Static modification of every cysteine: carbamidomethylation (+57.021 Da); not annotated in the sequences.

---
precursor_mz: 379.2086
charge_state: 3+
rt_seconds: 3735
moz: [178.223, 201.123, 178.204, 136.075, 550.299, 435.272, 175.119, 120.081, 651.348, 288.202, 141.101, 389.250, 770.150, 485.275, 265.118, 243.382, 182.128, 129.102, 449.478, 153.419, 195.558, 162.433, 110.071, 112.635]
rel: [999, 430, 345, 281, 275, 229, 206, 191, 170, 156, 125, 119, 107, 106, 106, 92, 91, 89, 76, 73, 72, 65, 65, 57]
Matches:
- K(gg)ELTDFLR (confidence 99%)
Molecular formula: C50H82N14O16
Calculated monoisotopic mass: 1134.6033 Da
Backbone bonds with an ion: 5 of 7
Protein: E3 ubiquitin-protein ligase DZIP3 (DZIP3, Q86Y13)
Protein positions: 1051-1058
Species: Homo sapiens
Order not shown by the fragments: K1-L3
Explained peaks:
imm F: 120.08
y1: 175.12
y2: 288.20
y3: 435.27
b3: 485.28
y4: 550.30
y5: 651.35

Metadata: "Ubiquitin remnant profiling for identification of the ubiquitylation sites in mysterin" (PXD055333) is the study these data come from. Organism of origin: Homo sapiens. The protease used was trypsin. Instrument = Orbitrap Fusion Lumos; fragmentation = HCD.